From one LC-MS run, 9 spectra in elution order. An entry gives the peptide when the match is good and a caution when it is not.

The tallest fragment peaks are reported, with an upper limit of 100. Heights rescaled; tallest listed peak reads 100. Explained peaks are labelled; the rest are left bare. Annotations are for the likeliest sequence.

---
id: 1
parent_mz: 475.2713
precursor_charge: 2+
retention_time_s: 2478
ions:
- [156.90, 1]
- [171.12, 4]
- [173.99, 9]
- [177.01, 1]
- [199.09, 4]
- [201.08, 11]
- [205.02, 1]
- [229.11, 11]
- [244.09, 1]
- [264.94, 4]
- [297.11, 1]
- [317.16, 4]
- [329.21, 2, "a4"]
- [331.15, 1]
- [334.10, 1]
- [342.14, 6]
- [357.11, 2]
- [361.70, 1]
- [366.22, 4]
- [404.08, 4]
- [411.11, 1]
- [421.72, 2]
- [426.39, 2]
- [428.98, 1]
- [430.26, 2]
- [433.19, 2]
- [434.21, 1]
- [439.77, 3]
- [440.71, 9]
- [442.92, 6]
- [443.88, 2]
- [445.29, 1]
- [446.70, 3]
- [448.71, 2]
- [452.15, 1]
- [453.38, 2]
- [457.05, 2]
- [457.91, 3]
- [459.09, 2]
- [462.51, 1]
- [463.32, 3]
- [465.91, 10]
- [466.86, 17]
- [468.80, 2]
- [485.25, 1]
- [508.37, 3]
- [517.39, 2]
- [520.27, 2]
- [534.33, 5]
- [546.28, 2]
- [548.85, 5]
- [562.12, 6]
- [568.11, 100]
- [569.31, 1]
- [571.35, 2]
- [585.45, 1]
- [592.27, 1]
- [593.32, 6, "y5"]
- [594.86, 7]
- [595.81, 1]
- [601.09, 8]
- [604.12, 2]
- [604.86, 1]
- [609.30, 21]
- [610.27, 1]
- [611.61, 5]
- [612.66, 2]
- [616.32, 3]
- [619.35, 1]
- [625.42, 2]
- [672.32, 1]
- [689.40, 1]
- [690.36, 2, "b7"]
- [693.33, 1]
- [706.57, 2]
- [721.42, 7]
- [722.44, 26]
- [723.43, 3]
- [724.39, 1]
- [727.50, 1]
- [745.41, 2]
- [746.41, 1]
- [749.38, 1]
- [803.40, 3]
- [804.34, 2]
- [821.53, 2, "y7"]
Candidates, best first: {"AGDLYVAIK": 0.90}

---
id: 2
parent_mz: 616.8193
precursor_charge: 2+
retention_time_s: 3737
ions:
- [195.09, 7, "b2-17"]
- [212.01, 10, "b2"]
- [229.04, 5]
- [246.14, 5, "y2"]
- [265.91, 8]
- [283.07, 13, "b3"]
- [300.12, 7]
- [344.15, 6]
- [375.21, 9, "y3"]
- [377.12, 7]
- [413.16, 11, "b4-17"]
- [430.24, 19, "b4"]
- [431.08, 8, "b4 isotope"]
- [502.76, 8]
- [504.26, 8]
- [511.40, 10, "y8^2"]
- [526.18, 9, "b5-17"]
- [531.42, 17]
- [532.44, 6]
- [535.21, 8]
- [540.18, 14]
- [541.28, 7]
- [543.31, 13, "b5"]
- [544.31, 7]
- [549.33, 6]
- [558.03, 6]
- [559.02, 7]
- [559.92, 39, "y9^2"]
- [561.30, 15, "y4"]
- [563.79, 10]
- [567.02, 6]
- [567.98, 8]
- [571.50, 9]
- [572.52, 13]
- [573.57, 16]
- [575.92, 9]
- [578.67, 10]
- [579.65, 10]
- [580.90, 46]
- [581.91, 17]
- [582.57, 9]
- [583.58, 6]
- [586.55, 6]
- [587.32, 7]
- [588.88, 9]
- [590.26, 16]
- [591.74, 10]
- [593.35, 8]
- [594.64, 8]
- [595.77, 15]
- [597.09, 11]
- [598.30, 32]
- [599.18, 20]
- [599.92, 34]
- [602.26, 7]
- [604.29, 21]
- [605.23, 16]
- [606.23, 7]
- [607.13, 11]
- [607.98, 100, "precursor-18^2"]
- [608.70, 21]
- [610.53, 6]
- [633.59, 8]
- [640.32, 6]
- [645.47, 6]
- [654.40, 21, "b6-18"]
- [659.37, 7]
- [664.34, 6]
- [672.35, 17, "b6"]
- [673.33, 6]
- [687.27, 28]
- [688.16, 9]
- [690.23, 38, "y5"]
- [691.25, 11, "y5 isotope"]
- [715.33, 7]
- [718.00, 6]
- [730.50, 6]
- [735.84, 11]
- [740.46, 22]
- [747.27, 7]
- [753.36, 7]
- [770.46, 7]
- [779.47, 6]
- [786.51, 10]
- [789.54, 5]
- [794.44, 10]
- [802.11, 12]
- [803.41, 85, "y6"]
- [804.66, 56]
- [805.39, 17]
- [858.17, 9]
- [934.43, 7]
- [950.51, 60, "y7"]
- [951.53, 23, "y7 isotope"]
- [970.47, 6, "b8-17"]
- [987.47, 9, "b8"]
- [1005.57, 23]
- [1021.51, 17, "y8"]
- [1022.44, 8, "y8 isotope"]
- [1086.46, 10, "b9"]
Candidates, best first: {"NPAFLEWEVK": 0.99}

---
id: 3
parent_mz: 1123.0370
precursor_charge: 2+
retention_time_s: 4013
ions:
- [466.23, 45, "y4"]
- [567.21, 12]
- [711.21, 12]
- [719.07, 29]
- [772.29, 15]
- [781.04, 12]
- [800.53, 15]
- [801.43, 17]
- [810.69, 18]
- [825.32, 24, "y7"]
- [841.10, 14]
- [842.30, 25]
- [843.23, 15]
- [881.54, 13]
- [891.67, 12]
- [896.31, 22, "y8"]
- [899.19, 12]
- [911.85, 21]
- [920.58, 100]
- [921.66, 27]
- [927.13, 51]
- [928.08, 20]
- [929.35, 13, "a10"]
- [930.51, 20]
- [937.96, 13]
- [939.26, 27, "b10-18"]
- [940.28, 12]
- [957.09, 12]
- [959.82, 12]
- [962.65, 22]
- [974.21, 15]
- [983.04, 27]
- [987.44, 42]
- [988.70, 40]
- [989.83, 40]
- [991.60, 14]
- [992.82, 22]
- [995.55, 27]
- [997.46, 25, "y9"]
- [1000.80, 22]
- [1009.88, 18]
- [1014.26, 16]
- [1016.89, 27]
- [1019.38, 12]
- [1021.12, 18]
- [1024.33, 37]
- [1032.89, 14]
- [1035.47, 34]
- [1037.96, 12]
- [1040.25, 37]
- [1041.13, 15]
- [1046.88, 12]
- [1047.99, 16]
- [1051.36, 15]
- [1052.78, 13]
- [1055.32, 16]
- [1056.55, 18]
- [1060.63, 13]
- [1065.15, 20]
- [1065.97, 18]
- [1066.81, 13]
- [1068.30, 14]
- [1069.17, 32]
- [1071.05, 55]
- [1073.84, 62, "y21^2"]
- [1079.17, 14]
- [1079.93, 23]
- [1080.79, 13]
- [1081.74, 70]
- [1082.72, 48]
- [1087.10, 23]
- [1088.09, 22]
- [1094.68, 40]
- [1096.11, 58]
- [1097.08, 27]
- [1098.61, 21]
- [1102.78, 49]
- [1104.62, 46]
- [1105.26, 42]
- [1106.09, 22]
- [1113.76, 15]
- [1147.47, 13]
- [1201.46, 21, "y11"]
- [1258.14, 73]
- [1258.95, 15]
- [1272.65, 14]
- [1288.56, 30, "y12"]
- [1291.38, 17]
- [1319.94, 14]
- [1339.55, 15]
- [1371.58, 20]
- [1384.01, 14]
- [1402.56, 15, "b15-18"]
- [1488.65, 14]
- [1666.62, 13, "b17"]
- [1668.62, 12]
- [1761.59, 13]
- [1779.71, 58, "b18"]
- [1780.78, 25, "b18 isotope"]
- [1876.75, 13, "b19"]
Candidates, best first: {"VGEGAAAQC[Carbamidomethyl]ISGFTAMDIPPPR": 0.90}

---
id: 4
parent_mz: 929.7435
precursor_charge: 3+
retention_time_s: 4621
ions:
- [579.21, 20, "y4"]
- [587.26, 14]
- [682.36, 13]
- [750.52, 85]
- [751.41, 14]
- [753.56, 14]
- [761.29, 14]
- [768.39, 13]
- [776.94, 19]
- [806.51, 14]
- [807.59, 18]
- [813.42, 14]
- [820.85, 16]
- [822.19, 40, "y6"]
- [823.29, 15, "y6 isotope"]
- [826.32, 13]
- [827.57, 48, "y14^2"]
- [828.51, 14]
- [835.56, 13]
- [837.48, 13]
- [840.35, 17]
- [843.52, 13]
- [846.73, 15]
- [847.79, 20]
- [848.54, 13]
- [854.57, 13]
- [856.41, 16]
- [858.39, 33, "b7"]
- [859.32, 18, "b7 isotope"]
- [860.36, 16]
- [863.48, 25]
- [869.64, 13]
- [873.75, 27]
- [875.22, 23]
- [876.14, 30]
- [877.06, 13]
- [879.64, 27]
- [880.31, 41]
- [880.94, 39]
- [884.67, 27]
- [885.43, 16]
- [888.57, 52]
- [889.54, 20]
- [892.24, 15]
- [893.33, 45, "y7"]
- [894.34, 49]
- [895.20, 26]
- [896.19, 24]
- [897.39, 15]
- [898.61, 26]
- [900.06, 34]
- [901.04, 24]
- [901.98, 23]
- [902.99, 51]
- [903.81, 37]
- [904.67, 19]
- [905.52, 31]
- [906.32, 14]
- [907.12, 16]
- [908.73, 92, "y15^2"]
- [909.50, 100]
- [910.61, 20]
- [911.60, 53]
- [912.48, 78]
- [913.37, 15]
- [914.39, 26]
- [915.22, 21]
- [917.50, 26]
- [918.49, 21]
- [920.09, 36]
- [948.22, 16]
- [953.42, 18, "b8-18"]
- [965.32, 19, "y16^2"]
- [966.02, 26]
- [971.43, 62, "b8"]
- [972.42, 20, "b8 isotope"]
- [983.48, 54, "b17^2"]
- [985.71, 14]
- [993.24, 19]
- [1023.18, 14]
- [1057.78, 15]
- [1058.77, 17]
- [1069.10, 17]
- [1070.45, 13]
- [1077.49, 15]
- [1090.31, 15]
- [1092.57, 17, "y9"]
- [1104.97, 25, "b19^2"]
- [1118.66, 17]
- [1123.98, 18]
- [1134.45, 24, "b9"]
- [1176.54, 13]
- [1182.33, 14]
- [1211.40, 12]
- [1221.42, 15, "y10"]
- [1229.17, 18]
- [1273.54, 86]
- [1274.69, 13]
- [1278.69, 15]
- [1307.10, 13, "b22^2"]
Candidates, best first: {"LSEVQDWLYMDGEEAQANEFQER": 0.90}

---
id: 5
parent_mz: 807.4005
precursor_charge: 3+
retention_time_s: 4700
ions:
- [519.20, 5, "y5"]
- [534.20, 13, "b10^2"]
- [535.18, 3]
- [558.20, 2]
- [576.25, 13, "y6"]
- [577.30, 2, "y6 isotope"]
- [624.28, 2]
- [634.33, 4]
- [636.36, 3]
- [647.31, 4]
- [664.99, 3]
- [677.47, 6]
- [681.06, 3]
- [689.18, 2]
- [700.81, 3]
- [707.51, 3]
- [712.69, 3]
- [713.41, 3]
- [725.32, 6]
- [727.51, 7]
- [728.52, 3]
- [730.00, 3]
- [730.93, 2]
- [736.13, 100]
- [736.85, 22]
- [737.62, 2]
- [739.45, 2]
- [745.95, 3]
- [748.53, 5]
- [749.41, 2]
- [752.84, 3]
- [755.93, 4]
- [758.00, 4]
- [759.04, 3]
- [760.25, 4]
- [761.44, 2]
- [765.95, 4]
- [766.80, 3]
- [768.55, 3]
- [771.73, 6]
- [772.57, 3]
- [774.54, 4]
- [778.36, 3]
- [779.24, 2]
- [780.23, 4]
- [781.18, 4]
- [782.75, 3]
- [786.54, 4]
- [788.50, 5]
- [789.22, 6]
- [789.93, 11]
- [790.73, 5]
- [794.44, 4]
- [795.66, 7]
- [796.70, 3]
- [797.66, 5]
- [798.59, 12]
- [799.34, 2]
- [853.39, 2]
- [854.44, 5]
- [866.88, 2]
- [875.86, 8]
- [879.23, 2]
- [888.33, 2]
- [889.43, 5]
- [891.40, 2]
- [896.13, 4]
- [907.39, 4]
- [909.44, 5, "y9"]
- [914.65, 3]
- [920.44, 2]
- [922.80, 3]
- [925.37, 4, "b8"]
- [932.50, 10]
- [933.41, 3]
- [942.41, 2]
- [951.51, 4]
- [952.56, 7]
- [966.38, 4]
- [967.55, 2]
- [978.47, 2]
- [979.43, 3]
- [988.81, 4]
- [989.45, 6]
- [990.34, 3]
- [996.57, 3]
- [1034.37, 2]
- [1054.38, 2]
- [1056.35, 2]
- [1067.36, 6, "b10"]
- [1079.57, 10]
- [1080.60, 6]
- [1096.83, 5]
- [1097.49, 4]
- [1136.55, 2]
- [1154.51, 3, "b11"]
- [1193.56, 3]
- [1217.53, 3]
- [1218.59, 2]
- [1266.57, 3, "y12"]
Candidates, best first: {"ETTDTYTIAASPIFGYLGPSTSK": 0.90}

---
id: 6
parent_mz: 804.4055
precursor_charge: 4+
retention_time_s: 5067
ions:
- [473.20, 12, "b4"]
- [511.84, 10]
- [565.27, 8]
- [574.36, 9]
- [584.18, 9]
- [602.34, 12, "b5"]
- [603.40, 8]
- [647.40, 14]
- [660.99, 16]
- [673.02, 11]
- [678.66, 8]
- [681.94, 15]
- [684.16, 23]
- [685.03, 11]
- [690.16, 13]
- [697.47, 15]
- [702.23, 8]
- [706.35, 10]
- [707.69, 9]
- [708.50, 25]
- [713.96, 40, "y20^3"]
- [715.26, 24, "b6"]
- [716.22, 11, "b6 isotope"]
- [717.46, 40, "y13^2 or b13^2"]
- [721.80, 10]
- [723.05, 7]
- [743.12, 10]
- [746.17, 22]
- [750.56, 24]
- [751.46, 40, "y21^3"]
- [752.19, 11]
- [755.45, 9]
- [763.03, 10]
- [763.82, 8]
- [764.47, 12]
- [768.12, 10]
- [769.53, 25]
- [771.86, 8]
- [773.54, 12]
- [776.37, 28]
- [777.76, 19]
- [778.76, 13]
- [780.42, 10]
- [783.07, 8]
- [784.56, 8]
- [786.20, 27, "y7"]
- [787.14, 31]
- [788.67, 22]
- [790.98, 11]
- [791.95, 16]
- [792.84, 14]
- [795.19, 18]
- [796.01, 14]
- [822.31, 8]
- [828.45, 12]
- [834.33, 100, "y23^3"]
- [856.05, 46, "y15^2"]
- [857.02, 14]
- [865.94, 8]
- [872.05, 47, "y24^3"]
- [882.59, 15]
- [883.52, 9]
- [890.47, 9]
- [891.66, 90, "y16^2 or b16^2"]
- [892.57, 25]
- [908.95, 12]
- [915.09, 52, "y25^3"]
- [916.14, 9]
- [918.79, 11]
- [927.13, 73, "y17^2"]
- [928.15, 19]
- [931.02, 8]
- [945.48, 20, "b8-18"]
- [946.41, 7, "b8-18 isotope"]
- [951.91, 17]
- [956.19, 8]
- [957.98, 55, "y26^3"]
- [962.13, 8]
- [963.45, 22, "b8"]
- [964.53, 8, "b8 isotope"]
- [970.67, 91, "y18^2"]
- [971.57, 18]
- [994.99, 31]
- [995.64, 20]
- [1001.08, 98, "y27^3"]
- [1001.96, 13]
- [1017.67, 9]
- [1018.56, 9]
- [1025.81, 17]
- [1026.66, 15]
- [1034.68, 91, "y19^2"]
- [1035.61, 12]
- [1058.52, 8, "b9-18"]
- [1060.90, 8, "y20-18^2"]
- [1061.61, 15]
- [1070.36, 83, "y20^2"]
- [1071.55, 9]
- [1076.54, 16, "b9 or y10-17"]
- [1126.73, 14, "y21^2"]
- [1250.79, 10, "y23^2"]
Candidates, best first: {"LTEEEITFIAQSAANYINLAHVHATENSK": 0.99}

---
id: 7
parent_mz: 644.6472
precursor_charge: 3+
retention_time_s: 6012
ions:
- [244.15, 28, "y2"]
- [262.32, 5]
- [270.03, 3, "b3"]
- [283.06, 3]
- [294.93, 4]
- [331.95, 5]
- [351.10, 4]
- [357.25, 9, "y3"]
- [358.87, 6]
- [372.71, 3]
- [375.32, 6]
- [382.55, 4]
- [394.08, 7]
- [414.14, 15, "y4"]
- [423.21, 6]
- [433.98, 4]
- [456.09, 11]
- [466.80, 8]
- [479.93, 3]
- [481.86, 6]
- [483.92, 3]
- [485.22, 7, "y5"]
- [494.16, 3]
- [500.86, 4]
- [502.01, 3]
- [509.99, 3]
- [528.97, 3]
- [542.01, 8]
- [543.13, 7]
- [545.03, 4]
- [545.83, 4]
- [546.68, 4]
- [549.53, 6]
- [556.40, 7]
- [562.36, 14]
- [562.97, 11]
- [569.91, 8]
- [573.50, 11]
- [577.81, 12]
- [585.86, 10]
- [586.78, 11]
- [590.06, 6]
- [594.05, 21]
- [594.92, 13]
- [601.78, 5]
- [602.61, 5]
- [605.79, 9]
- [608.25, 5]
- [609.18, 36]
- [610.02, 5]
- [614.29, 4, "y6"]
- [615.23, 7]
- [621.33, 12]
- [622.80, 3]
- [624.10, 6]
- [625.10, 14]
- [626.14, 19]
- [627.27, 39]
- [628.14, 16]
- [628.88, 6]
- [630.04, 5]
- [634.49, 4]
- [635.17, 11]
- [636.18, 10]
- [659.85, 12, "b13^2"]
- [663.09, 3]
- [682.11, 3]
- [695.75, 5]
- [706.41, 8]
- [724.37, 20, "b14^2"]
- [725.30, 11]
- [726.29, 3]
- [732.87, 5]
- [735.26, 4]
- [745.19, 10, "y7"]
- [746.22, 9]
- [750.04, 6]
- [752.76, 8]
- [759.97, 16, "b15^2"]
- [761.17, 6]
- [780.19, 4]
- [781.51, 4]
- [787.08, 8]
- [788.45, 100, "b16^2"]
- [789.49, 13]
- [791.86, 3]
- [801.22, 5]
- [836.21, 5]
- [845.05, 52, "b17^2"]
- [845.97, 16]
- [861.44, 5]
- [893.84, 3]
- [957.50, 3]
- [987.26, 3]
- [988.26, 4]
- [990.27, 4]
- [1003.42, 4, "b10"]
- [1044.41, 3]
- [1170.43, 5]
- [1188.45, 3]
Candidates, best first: {"DPGAAMM[Oxidation]LAELAMEAGLPK": 0.60, "DPGAAMMLAELAM[Oxidation]EAGLPK": 0.25, "DPGAAM[Oxidation]MLAELAMEAGLPK": 0.05}
Same sequence; the site is what is uncertain.

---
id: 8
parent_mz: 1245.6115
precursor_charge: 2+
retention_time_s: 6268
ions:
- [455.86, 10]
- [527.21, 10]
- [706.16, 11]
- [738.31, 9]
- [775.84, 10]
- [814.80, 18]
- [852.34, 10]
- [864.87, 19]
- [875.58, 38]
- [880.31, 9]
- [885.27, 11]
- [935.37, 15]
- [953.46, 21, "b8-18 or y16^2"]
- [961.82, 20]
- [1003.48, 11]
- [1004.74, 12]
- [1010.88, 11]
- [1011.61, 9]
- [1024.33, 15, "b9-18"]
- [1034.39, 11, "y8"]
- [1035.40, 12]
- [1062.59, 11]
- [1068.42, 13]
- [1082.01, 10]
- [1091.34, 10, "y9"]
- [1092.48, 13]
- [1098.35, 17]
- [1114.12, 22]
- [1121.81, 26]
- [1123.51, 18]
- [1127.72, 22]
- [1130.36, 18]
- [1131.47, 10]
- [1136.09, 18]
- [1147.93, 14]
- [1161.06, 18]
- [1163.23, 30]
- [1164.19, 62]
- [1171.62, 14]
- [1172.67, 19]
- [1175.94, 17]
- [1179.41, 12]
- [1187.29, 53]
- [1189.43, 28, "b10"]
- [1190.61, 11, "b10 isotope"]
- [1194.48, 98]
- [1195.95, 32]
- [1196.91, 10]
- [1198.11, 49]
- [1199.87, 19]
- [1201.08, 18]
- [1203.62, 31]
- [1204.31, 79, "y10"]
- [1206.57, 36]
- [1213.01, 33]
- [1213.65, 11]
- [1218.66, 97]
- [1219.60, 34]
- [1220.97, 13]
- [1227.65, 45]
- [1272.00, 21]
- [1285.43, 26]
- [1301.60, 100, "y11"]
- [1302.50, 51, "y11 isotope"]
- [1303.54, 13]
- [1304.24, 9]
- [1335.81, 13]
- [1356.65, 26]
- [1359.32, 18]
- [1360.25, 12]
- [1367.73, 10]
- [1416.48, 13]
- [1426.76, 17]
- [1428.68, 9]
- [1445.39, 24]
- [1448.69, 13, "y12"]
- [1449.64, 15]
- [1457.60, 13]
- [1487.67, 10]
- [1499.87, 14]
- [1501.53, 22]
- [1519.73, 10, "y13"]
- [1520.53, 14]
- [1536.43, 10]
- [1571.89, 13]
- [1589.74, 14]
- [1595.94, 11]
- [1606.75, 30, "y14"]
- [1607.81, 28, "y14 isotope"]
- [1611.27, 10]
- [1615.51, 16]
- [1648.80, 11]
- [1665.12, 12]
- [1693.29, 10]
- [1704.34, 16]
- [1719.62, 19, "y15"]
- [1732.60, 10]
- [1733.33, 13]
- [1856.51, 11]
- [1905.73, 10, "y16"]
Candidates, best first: {"NLEDLWLSAFPIGTEWENIDK": 0.90}

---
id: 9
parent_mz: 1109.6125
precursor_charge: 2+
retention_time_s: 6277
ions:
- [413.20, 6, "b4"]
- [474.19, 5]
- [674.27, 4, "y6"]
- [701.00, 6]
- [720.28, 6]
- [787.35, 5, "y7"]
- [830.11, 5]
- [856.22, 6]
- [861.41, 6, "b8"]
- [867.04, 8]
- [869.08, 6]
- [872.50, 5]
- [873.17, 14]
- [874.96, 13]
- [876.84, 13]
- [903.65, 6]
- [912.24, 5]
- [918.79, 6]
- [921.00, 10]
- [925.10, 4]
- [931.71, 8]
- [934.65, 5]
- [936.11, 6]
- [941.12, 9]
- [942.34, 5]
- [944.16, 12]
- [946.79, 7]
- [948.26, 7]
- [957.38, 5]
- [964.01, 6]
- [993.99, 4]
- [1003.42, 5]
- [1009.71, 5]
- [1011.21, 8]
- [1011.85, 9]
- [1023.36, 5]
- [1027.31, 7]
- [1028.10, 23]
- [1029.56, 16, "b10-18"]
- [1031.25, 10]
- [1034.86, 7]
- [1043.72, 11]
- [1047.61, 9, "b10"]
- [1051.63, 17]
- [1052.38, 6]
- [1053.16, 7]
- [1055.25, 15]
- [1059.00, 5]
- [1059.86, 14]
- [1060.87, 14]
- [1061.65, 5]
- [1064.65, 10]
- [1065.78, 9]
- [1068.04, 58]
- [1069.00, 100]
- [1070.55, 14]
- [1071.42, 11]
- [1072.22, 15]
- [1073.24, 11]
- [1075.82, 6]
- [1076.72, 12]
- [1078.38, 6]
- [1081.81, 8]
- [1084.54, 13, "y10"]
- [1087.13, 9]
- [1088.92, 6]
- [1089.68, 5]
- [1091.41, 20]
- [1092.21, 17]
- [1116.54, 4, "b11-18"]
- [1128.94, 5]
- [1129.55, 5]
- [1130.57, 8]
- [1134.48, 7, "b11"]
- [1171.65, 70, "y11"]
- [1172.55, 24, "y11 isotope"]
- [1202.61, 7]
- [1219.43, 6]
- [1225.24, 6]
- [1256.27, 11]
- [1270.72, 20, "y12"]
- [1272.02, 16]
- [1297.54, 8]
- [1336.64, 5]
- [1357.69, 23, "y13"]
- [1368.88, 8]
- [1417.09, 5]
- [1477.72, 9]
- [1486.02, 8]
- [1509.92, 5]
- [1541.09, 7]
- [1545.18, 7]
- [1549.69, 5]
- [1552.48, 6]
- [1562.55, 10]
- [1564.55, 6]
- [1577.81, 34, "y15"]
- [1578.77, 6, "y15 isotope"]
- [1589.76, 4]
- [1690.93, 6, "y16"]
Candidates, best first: {"DALLDLGYSVSPTVLDLLVSK": 0.99}

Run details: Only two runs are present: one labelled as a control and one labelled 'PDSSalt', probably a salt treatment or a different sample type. Proteolytic enzyme: trypsin. Fragmented by CID. The fragment scans are low resolution (about ±0.5 m/z).